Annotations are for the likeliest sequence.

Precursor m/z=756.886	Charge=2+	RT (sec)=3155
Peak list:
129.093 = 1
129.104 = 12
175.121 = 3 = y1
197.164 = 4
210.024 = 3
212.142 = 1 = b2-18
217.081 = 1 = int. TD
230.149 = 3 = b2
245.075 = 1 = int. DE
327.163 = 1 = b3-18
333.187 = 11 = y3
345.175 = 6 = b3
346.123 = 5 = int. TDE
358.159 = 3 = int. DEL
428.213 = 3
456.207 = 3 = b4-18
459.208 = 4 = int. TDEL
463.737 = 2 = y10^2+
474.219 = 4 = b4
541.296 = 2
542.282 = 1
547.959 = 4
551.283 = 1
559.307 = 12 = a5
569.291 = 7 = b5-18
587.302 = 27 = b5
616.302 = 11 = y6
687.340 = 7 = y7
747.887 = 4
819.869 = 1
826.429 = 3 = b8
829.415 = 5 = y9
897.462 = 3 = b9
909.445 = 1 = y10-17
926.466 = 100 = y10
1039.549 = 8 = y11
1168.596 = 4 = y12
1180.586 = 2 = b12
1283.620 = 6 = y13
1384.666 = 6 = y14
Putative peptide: KTDELPAAAPADSAR
Posterior probability: 99%
PTMs: none; Molecular formula: C63H105N19O24; Matched intensity: 88%; Bond coverage: 10 of 14; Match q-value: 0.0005; Protein match: Clustered mitochondria protein homolog (Cluh, A0A0R4J140); Precursor neutral mass: 1511.757 Da; Cleavage: one end was not made by the enzyme

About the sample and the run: Species in the dataset: Homo sapiens and Mus musculus. Proteolysis was carried out with trypsin. The spectra were recorded on Q Exactive.